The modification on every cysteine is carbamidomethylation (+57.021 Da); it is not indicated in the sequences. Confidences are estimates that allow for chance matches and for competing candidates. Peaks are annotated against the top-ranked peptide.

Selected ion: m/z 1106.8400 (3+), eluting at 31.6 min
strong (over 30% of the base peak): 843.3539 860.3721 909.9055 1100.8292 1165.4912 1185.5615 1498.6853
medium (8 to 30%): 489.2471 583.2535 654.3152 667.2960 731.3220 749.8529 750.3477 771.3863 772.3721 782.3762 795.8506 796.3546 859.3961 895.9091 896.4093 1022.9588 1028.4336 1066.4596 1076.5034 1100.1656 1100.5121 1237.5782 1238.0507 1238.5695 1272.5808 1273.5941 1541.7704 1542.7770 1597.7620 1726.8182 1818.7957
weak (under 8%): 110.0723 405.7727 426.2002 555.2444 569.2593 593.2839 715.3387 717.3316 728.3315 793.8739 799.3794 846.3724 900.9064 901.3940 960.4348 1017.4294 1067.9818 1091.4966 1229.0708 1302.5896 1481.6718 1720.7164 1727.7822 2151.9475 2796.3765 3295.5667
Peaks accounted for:
- y14, 1498.6853
- y11, 1185.5615
- p-H2O+++, 1100.8292
- y14++ iso1, 750.3477
- y14++, 749.8529
- y23++, 1237.5782
- y7, 772.3721
- y20++, 1076.5034
- y12 iso1, 1273.5941
- PAQEEV internal, 654.3152
- y12, 1272.5808
- y4, 489.2471
- y8, 859.3961
- y15, 1597.7620
- y16, 1726.8182
- immonium H, 110.0723
- y20, 2151.9475
- PAQE internal, 426.2002
- PAQEE internal, 555.2444
- y14-NH3, 1481.6718
- y9, 960.4348
- y6, 715.3387
- y11++, 593.2839
- y20-NH3++, 1067.9818
- y23-NH3++, 1229.0708
- b24++, 1302.5896
- y15++, 799.3794
Sequence: (ac)-RSSEEVDGQHPAQEEVPESPQTSGPEAENR
Posterior probability: 90%
Modifications: acetylation on the N-terminus
Calculated monoisotopic mass: 3317.4668 Da
Error: +9.4 ppm
Cleavages seen: 12 of 29
Protein match: CapZ-interacting protein (RCSD1, Q6JBY9)
Species: Homo sapiens
Neutral mass: 3317.498 Da

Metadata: Sample organism: Homo sapiens. Peptides were produced with trypsin as the protease. Fragmentation | HCD.